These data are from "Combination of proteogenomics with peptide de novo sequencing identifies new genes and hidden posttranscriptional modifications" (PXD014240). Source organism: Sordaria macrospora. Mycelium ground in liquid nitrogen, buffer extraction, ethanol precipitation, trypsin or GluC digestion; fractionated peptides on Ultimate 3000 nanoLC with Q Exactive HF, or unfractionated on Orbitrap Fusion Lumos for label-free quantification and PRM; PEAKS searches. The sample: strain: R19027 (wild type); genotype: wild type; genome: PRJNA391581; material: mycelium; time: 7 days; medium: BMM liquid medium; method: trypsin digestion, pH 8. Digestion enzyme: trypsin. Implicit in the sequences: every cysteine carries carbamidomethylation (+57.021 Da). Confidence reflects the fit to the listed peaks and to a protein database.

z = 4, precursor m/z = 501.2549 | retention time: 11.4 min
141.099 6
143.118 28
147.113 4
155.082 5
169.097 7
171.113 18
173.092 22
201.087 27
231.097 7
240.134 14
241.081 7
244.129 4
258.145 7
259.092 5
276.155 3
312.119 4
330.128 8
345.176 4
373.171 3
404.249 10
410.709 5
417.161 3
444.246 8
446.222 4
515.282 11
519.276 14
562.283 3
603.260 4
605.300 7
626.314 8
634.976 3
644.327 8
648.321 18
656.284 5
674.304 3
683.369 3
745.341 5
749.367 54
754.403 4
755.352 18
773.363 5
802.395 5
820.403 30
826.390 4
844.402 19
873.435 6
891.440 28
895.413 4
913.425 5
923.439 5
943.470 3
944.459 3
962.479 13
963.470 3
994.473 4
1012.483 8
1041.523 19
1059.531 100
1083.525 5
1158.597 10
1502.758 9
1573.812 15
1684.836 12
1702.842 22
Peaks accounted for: 143.118 a2, 147.113 y1, 155.082 internal AT-H2O, 169.097 internal PA, 171.113 b2, 173.092 internal AT, 201.087 internal AE, 231.097 internal TE, 240.134 internal PAA, 241.081 internal EE-H2O, 244.129 internal DK, 258.145 y2-H2O, 259.092 internal EE, 276.155 y2, 312.119 internal AEE-H2O, 330.128 internal AEE, 345.176 internal SEK, 373.171 internal EDK, 404.249 y3, 410.709 y7(2+), 417.161 internal EEAS, 444.246 internal SEKV, 446.222 y8(2+), 519.276 y4, 634.976 y18(3+), 648.321 y5, 749.367 y6, 802.395 y7-H2O, 820.403 y7, 826.390 b8-H2O, 844.402 b8, 873.435 y8-H2O, 891.440 y8, 943.470 b9, 944.459 y9-H2O, 962.479 y9, 1041.523 y10-H2O, 1059.531 y10, 1158.597 y11, 1502.758 y14, 1573.812 y15, 1684.836 y16-H2O, 1702.842 y16
Suggested sequence: VAEEASEKVPAAATEDKEK (0.98)
Mods: none
Monoisotopic mass: 2000.9902 Da
Mass error: +0.1 ppm
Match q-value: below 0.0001
Source protein: histone deacetylase (SMACR_01503, A0A8S8ZF22)
Residues: 630-648
Precursor neutral mass: 2000.990 Da